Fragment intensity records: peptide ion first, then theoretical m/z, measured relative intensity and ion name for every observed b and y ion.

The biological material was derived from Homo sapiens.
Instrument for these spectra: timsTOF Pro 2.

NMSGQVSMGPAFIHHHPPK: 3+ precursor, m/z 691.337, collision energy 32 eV
246.091 33 b2
341.218 100 y3
619.333 99 y11²⁺
728.369 93 y13²⁺
870.444 68 y16²⁺
913.960 100 y17²⁺
963.449 36 b18²⁺
979.480 61 y18²⁺
1083.585 90 y9
1180.637 54 y10
1237.659 46 y11

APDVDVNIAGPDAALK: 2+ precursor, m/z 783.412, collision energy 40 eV
260.197 35 y2
284.124 31 b3
331.234 34 y3
383.193 27 b4
402.271 27 y4
498.219 60 b5
597.288 48 b6
614.351 45 y6
671.372 100 y7
711.331 18 b7
742.409 81 y8
824.415 20 b8
855.493 7 y9
895.452 27 b9
969.536 55 y10
1049.526 32 b11
1068.605 19 y11
1164.553 16 b12
1183.632 21 y12
1282.700 19 y13
1306.627 29 b14
1397.727 16 y14
1419.711 28 b15

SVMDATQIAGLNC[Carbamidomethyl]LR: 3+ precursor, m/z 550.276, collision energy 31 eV
562.277 78 y4
675.361 40 y5
732.382 100 y6
733.319 49 b7
781.395 29 y14²⁺
803.419 35 y7
1044.562 50 y9
1145.609 26 y10

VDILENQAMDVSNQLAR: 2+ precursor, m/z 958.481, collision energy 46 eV
328.187 26 b3
359.240 21 y3
441.271 36 b4
487.299 32 y4
570.313 50 b5
601.342 13 y5
684.356 10 b6
688.374 100 y6
787.442 41 y7
812.415 45 b7
883.452 28 b8
902.469 52 y8
1014.492 24 b9
1033.510 37 y9
1104.547 50 y10
1129.519 8 b10
1228.588 15 b11
1232.605 13 y11
1346.648 31 y12
1475.691 16 y13

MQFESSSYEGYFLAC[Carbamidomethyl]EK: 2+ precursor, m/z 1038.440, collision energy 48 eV
436.186 19 y3
507.223 85 y4
536.217 35 b4
620.307 88 y5
710.281 95 b6
767.376 100 y6
987.460 8 y8
1116.503 42 y9
1279.566 19 y10
1453.630 65 y12
1540.662 70 y13

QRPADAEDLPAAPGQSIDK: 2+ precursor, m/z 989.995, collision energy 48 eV
262.140 99 y2
744.389 100 y7
883.390 71 b8
1093.527 40 b10
1235.601 8 b12

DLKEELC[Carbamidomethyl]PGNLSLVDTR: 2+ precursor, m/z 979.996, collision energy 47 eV
276.167 60 y2
391.194 37 y3
486.256 21 b4
490.262 22 y4
603.346 12 y5
615.298 100 b5
690.378 38 y6
728.383 40 b6
803.462 42 y7
888.413 57 b7
917.505 32 y8
1071.579 59 y10
1231.610 6 y11
1344.694 28 y12
1469.730 28 b13